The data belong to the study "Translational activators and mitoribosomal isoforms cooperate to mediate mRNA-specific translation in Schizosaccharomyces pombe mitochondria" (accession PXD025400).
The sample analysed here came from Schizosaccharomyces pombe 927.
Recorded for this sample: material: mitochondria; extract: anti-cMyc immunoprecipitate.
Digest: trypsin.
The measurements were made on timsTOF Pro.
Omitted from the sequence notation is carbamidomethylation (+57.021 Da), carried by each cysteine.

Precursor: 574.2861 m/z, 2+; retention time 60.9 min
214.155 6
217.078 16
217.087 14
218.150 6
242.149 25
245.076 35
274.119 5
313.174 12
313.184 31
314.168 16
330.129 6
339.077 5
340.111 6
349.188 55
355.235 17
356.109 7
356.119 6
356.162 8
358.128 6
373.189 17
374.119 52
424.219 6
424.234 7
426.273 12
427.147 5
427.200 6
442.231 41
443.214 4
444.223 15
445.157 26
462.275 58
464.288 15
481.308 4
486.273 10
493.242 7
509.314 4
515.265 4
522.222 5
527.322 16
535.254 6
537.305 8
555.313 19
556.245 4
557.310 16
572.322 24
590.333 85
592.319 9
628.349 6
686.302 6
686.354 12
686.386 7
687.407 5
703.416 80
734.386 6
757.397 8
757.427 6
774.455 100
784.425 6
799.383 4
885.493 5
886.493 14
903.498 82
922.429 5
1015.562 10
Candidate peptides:
  DEEALQIMAK - 0.99
Modifications: none
Theoretical neutral mass: 1146.5591 Da
Precursor mass error: -1.2 ppm
Matched intensity: 69%
Bonds covered: 7 of 9
Source protein: High-affinity glucose transporter ght5 (ght5, P78831)
Residues whose order the peaks leave open: D1-E2, A9-K10
Peaks accounted for:
mz,ion
214.16,internal LQ-CO
218.15,y2
242.15,internal LQ
245.08,b2
314.17,internal EAL
330.13,internal EEA
349.19,y3
355.24,internal LQI
356.11,b3-H2O
373.19,internal QIM
374.12,b3
426.27,internal ALQI
427.15,b4-H2O
442.23,internal EALQ
443.21,internal EEAL
445.16,b4
462.28,y4
486.27,internal LQIM
590.33,y5
686.30,b6
686.39,y6-NH3
703.42,y6
757.43,y7-NH3
774.46,y7
799.38,b7
885.49,y8-H2O
903.50,y8